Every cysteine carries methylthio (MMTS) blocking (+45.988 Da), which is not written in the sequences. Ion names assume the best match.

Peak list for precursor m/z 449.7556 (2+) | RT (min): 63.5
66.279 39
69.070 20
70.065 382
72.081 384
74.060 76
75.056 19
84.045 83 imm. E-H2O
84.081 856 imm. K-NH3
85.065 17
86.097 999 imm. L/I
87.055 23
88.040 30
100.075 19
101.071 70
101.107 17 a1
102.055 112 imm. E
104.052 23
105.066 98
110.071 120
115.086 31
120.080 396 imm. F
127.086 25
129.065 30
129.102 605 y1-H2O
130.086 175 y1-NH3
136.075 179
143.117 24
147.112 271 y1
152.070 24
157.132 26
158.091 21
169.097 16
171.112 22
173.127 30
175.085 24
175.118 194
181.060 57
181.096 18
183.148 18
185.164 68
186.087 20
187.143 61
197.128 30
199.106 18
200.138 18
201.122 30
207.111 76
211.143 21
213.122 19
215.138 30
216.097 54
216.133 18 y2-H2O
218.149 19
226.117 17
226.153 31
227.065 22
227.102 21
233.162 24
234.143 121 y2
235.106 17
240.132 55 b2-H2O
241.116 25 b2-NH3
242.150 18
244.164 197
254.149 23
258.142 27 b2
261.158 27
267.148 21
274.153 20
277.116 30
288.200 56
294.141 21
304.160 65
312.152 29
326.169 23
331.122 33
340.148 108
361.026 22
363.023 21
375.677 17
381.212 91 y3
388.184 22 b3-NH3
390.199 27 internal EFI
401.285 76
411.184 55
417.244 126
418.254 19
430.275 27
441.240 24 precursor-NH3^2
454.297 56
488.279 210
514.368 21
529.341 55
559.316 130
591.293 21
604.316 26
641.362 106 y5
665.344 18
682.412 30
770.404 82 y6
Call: KEFIFSK - 0.95
PTMs: none; Chemical formula: C44H67N9O11; Error: +0.7 ppm; Cleavages seen: 5 of 6; Source protein: Multifunctional tryptophan biosynthesis protein (TRP3, P00937); Location: 343-349; Order not fixed by the main ion series: F3-I4

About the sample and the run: The sample was taken from Saccharomyces cerevisiae. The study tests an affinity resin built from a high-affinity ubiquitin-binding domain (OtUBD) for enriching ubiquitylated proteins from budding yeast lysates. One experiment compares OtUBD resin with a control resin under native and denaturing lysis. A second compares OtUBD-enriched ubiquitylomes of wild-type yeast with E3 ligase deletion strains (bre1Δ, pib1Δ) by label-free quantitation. The sample: material: whole cell lysate, affinity pulldown eluate; medium: YPD; time: mid-exponential phase. Enzymatic digestion was performed using trypsin. The mass spectrometer was Q Exactive.